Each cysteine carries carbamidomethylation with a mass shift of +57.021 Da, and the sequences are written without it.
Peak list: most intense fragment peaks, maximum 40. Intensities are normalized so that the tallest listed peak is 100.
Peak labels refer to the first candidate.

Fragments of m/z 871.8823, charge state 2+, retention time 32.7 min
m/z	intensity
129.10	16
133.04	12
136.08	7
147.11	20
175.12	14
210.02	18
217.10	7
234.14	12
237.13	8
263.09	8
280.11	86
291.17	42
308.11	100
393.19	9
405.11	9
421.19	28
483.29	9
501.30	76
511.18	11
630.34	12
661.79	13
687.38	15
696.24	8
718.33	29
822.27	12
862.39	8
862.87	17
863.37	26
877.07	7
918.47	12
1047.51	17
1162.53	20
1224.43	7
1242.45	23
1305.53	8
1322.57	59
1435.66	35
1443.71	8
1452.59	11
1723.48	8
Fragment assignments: 129.10 = y1-H2O, 133.04 = a1, 147.11 = y1, 234.14 = y2, 280.11 = a2, 291.17 = y3, 308.11 = b2, 393.19 = a3, 405.11 = int(CDE), 421.19 = b3, 483.29 = y5-H2O, 501.30 = y5, 630.34 = y6, 661.79 = y11++, 696.24 = b5, 718.33 = y12++, 862.87 = parent-H2O++, 863.37 = parent-NH3++, 918.47 = y8, 1047.51 = y9, 1162.53 = y10, 1224.43 = b9-H2O, 1242.45 = b9, 1305.53 = y11-NH3, 1322.57 = y11, 1435.66 = y12, 1452.59 = b11
First choice: CFICDECKEPIGSK (prob. 99%)
Modifications: only the fixed ones
Elemental formula: C72H115N19O25S3
Matched intensity: 84%
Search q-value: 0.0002
Protein: Testin-like (LOC116301241, A0A6P8IHD7)
Residues: 404-417
Measured neutral mass: 1741.750 Da

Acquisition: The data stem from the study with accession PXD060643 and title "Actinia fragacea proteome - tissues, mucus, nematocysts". Source organism: Actinia fragacea. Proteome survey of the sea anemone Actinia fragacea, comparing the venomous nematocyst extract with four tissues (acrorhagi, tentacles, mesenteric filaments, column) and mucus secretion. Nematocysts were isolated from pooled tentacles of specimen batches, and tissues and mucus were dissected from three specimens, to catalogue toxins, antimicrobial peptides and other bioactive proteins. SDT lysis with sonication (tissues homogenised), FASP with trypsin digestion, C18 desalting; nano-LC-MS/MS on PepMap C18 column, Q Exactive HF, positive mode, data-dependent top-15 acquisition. Conditions of this sample: material: nematocysts; extract: SDT buffer protein extract, trypsin digest. The protease used was trypsin. Run on Q Exactive HF.